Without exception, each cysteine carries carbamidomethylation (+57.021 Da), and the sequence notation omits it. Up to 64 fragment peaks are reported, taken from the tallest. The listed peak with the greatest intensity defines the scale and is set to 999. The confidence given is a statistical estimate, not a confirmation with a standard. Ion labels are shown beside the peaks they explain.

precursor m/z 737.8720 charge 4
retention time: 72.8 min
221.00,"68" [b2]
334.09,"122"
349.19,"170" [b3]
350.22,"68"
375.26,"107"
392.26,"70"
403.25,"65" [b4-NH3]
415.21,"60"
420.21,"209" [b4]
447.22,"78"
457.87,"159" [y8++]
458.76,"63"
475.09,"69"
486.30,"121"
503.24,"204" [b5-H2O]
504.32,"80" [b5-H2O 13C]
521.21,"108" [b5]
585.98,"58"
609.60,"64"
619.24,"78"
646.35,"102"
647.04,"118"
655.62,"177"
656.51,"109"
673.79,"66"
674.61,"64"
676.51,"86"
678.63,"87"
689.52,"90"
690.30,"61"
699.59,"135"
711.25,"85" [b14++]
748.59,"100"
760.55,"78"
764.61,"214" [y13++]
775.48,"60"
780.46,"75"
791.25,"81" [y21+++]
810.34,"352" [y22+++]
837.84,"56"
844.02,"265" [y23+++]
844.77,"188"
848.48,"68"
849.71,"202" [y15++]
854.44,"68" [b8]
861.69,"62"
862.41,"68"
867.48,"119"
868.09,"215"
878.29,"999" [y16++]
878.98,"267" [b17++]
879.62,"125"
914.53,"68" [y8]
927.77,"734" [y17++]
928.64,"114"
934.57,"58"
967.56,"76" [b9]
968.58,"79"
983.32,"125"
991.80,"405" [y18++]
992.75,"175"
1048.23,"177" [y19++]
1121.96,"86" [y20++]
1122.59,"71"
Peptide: YGQATGEFLQVGGIHVVYDISRNPGDR
Certainty: 99%
Elemental formula: C130H198N38O41; Monoisotopic mass: 2947.4577 Da; Precursor mass error: +0.4 ppm; Matched intensity: 57%; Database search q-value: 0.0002; Protein match: 5'-nucleotidase ecto (NT5E, A0AC11AXC4); Organism: Ovis aries; Measured neutral mass: 2947.459 Da; Order not fixed by the main ion series: Y1-G2, G13-I14, H15-V17, Y18-D19, I20-R27

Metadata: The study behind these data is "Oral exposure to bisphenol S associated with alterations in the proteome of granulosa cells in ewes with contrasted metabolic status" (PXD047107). Taxonomy: Ovis aries. Digestion enzyme: trypsin. Source instrument: LTQ Orbitrap Velos. Expect fragment mass errors of up to 0.5 m/z.